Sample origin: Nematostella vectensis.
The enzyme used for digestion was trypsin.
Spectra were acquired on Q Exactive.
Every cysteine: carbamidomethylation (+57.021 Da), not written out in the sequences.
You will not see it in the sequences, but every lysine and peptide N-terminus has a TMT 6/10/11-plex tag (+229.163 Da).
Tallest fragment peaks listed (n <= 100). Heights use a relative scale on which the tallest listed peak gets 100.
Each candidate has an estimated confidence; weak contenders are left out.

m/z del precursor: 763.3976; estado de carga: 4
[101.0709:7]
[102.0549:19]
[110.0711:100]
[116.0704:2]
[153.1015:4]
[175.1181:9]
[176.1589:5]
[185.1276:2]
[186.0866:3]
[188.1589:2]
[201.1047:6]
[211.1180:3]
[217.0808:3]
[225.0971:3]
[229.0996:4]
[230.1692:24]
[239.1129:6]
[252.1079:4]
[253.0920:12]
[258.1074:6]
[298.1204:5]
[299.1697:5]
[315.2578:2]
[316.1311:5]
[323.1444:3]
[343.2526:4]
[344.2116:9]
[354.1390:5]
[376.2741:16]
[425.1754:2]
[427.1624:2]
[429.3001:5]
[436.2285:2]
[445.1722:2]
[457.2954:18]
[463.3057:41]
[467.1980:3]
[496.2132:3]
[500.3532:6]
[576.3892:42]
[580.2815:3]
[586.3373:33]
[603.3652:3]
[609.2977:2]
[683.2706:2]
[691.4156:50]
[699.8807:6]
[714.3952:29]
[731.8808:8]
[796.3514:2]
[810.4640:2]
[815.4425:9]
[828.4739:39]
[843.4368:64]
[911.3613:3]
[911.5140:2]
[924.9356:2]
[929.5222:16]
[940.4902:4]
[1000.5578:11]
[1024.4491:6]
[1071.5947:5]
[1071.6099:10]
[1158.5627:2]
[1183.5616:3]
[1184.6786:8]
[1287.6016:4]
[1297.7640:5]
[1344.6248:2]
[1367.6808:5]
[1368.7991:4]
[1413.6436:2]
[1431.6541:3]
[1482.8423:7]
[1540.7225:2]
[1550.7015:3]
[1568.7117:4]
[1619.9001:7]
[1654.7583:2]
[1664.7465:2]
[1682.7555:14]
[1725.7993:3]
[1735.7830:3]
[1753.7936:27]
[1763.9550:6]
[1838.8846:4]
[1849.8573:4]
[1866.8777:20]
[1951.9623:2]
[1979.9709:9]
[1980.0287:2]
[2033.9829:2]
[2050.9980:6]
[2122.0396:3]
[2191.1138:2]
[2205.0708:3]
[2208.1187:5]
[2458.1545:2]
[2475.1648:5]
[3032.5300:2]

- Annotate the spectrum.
  376.27 = y1 +K | 463.31 = y2 +S | 576.39 = y3 +L | 691.42 = y4 +D | 828.47 = y5 +H | 929.52 = y6 +T | 1000.56 = y7 +A | 1071.59 = y8 +A | 1184.68 = y9 +I | 1297.76 = y10 +L | 1368.80 = y11 +A | 1482.84 = y12 +N | 1619.90 = y13 +H | 1763.96 = y15 +GS | 1980.03 = y17 +SE | 2208.12 = y19 +PM | 344.21 = b1 +N | 457.30 = b2 +I | 586.34 = b3 +E | 714.40 = b4 +Q | 843.44 = b5 +E | 940.49 = b6 +P | 1158.56 = b8 +MS | 1287.60 = b9 +E | 1344.62 = b10 +G | 1431.65 = b11 +S | 1568.71 = b12 +H | 1682.76 = b13 +N | 1753.79 = b14 +A | 1866.88 = b15 +L | 1979.97 = b16 +I | 2051.00 = b17 +A | 2122.04 = b18 +A | 2475.16 = b21 +THD | 911.51 = y6-H2O | 1413.64 = b11-H2O | 1550.70 = b12-H2O | 1664.75 = b13-H2O | 1735.78 = b14-H2O | 1849.86 = b15-NH3 | 924.94 = b15-H2O^2 | 2033.98 = b17-NH3 | 2205.07 = b19-H2O | 2458.15 = b21-NH3 | 429.30 = a2 | 815.44 = a5 | 1540.72 = a12 | 1654.76 = a13 | 1725.80 = a14 | 1838.88 = a15 | 1951.96 = a16 | 185.13 = int. AL | 186.09 = int. NA | 201.10 = int. PM-CO | 211.12 = int. TH-CO | 217.08 = int. SE | 225.10 = int. SH | 229.10 = int. PM | 239.11 = int. TH | 252.11 = int. HN | 253.09 = int. HD | 258.11 = int. EQ | 298.12 = int. PMS-H2O | 299.17 = int. NAL | 316.13 = int. PMS | 323.14 = int. HNA | 354.14 = int. THD | 425.18 = int. ATHD | 436.23 = int. HNAL | 445.17 = int. EPMS | 101.07 = imm Q | 102.05 = imm E | 110.07 = imm H | 230.17 = intact tag

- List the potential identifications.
  NIEQEPMSEGSHNALIAATHDLSK
Match confidence: 0.99
Also possible: n/a

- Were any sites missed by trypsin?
  The peptide contains none.

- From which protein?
  Uncharacterized protein (NEMVEDRAFT_v1g243073, A7S5V7), residues 659 to 682.

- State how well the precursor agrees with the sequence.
  Theoretical m/z 763.3959; mass error +2.2 ppm.